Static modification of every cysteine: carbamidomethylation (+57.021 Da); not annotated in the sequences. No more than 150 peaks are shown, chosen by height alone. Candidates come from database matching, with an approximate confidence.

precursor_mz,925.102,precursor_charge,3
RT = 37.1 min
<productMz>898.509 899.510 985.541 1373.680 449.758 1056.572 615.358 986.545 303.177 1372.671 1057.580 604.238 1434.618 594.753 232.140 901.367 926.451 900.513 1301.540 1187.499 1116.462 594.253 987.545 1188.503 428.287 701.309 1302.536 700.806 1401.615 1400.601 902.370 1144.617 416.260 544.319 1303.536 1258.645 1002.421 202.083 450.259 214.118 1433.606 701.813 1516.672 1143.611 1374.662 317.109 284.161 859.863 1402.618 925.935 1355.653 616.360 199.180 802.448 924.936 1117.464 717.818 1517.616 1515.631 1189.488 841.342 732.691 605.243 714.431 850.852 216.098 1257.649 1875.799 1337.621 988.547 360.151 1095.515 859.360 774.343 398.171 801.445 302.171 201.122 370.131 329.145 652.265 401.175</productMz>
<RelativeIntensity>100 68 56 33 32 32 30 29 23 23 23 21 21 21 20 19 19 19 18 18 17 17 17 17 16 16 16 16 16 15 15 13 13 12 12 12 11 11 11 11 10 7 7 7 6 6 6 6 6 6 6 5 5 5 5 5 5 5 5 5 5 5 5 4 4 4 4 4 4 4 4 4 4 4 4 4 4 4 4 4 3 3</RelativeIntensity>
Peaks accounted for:
y2	232.14
y3	303.18
y4	416.26
y5	544.32
y6	615.36
y7	714.43
y8	801.45
y9	898.51
y9^2+	449.76
y10	985.54
y11	1056.57
y12	1143.61
y13	1257.65
y14	1372.67
b10^2+	594.75
b12	1401.62
b12^2+	701.31
b15^2+	859.36
b17	1875.80
y14-NH3	1355.65
b15-NH3^2+	850.85
int NS	202.08
int NV	214.12
int TN	216.10
int PSV	284.16
int DNS	317.11
int NVD	329.15
int NSAS	360.15
int TNAN	401.18
y9^2+ iso1	450.26
y6 iso1	616.36
b12^2+ iso1	701.81
b15^2+ iso1	859.86
y9 iso1	899.51
y9 iso2	900.51
y10 iso1	986.55
y10 iso2	987.55
y10 iso3	988.55
y11 iso1	1057.58
y14 iso1	1373.68
b12 iso1	1402.62
Likeliest peptide: (carb)-M(ox)EERPAETNANVDNSASPSVAQLAGR - 50%

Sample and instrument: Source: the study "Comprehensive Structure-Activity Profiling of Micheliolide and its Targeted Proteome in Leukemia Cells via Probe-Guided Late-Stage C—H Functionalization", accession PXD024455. The sample comes from Homo sapiens. Recorded for this sample: strain: M9-ENL1; material: cell lysate; extract: neutravidin pull-down with biotinylated micheliolide probe. The peptides result from digestion with trypsin. Which instrument and fragmentation? Q Exactive Plus and HCD.